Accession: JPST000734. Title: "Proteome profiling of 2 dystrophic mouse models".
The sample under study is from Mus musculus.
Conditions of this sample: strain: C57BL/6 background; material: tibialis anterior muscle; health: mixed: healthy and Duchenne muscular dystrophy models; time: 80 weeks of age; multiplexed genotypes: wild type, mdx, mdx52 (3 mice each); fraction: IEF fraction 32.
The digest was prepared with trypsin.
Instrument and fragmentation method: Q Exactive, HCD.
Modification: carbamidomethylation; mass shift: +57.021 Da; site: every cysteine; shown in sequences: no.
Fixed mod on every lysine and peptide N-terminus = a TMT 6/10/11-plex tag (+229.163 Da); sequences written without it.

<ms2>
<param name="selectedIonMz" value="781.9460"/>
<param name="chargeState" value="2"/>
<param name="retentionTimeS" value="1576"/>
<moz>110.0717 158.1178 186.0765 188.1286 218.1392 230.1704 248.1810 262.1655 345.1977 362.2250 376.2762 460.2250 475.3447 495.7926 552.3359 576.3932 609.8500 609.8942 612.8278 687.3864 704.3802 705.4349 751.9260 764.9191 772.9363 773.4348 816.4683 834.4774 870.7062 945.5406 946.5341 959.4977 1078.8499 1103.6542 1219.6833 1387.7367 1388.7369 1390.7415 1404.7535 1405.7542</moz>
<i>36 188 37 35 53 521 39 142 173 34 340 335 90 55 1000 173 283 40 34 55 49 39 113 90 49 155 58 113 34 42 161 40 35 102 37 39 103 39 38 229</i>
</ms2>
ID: DDLREETVK
How sure: confident
Mods: only the fixed ones | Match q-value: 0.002 | Precursor neutral mass: 1561.877 Da | Residues the ladder does not order: none
What each peak is:
376.2762 → y1
475.3447 → y2
576.3932 → y3
705.4349 → y4
834.4774 → y5
495.7926 → y6²⁺
1103.6542 → y7
552.3359 → y7²⁺
609.8500 → y8²⁺
345.1977 → b1
460.2250 → b2
816.4683 → y5-H2O
772.9363 → precursor-H2O²⁺
773.4348 → precursor-NH3²⁺
230.1704 → whole tag